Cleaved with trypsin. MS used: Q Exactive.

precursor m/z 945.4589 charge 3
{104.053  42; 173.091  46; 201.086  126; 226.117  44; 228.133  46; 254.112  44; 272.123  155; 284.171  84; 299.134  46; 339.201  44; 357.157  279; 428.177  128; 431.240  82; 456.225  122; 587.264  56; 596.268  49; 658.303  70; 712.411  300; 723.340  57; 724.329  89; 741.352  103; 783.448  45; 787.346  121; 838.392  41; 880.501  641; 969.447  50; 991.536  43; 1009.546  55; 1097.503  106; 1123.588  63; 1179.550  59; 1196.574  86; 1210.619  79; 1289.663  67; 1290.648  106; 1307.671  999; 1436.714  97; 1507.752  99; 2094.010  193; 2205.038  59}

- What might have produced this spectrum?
  EAALNNQPMQVMAEPSNEPAPALFHK, probability 0.99

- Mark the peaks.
  imm(M) = 104.053, a2 = 173.091, b2 = 201.086, internal QP = 226.117, internal LN = 228.133, b3-H2O = 254.112, b3 = 272.123, y2 = 284.171, internal PSN = 299.134, internal QPM = 357.157, internal EPSN = 428.177, y3 = 431.240, internal PMQV = 456.225, internal PMQVM = 587.264, b6-NH3 = 596.268, internal PMQVMA = 658.303, y6 = 712.411, b7-H2O = 723.340, b7-NH3 = 724.329, b7 = 741.352, y7 = 783.448, y8 = 880.501, b9 = 969.447, y9-H2O = 991.536, y9 = 1009.546, b10 = 1097.503, y10 = 1123.588, b11-NH3 = 1179.550, b11 = 1196.574, y11 = 1210.619, y12-H2O = 1289.663, y12-NH3 = 1290.648, y12 = 1307.671, y13 = 1436.714, y14 = 1507.752, y19 = 2094.010, y20-NH3 = 2205.038